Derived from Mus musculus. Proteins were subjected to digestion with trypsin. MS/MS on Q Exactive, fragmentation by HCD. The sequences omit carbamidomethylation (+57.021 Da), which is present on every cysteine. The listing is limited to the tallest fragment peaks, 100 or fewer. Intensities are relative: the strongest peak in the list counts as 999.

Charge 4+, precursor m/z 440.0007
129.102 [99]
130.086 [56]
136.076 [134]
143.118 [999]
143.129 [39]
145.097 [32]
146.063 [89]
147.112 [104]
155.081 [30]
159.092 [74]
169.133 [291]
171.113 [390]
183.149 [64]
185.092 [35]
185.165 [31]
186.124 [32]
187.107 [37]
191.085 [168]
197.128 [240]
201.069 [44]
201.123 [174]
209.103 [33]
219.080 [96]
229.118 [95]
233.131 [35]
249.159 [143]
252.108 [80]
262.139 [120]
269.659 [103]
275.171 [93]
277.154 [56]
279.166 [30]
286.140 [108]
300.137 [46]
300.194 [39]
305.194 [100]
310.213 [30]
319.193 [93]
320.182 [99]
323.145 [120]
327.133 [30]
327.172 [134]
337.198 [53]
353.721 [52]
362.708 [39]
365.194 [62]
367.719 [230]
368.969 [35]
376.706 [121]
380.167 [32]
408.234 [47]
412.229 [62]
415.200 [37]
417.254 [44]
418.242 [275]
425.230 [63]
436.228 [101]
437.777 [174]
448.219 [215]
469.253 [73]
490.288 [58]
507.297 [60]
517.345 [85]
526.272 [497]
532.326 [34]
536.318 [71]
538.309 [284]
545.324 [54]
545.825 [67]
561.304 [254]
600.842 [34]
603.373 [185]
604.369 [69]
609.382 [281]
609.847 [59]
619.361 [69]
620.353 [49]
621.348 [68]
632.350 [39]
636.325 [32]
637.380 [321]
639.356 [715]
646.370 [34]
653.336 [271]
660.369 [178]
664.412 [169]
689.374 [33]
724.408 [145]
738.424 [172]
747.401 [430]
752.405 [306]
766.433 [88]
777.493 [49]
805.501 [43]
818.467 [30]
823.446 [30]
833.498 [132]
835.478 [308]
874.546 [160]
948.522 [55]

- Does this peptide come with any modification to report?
  Modifications to report: none.

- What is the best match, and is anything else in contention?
  GLDPARVNVPVIGGHAGK
ID confidence: 0.99
Competing matches: none

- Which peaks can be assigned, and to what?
  147.112 [y1 +K], 275.171 [y3 +AG], 412.229 [y4 +H], 469.253 [y5 +G], 526.272 [y6 +G], 639.356 [y7 +I], 320.182 [y7²⁺], 738.424 [y8 +V], 835.478 [y9 +P], 418.242 [y9²⁺], 279.166 [y9³⁺], 171.113 [b2 +GL], 286.140 [b3 +D], 823.446 [b8], 129.102 [y1-H2O], 130.086 [y1-NH3], 186.124 [y2-H2O], 187.107 [y2-NH3], 143.118 [a2], 252.108 [internal-GGH], 310.213 [internal-PVI], 323.145 [internal-GGHA], 365.194 [internal-IGGH], 538.309 [internal-PARVN], 637.380 [internal-PARVNV]

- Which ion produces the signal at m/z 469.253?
  At m/z 469.253 the ion is y5, which denotes the last 5 residues (GHAGK), charge 1+.

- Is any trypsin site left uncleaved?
  Number missed: 1, directly after R6.

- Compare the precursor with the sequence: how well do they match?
  Using the theoretical m/z of 440.0009, one obtains an error of -0.4 ppm.

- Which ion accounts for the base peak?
  Assignment for m/z 143.118: a2, i.e. the first 2 residues (GL), charge 1+, minus CO.